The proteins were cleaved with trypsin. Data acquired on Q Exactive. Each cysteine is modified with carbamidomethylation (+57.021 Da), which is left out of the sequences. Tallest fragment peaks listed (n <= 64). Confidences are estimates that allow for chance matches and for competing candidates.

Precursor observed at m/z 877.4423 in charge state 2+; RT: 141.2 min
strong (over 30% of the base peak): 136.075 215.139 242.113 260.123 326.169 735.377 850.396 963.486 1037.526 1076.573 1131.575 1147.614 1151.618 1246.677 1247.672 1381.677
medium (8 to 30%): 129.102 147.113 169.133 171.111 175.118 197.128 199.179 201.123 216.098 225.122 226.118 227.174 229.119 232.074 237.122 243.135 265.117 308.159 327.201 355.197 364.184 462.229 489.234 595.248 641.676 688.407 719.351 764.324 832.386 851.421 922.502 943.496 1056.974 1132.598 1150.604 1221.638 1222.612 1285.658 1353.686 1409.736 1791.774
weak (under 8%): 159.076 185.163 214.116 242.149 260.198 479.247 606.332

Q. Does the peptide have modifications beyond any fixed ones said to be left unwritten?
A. Modifications to report: none.

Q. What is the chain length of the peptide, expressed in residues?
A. Peptide length = 15 residues.

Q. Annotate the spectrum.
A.
147.113  y1 +K
260.198  y2 +L
688.407  y5 +WEI
922.502  y7 +YA
1037.526  y8 +D
1150.604  y9 +I
1221.638  y10 +A
1381.677  y11 +C
159.076  b2 +TG
260.123  b3 +T
832.386  b8
129.102  y1-H2O
1132.598  y9-H2O
242.113  b3-H2O
355.197  b4-H2O
136.075  Y immonium

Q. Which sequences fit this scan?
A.
  TGTICAIDYAWEILK, 0.99
Likely also present: ELTYVAIIDENGIFR (2+), giving y1 175.118, b2 243.135, y5 606.332, y6 735.377, y8 963.486, y9 1076.573, y10 1147.614, y11 1246.677, y12 1409.736